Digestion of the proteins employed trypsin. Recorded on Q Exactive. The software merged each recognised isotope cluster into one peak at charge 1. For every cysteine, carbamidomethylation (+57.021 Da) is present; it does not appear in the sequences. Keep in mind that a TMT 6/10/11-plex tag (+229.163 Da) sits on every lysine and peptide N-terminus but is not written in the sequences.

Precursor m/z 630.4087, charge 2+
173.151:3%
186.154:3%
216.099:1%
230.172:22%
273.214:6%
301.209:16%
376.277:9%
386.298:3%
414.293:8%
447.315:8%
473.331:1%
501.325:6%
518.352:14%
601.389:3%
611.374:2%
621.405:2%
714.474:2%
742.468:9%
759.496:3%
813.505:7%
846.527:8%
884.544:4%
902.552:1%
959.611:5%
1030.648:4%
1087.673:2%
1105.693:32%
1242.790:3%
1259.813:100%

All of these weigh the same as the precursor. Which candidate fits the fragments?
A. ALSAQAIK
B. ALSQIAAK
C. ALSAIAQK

(B)

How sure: 90%
Competing matches: ALSQLAAK, 10%
Identified fragments for the leading candidate: y1 = 376.277, y2 = 447.315, y3 = 518.352, y5 = 759.496, y6 = 846.527, y7 = 959.611, b1 = 301.209, b2 = 414.293, b3 = 501.325, b5 = 742.468, b6 = 813.505, b7 = 884.544, b4-H2O = 611.374, a1 = 273.214, a2 = 386.298, a3 = 473.331, a5 = 714.474, p-H2O++ = 621.405, p = 1259.813, cleaved tag = 230.172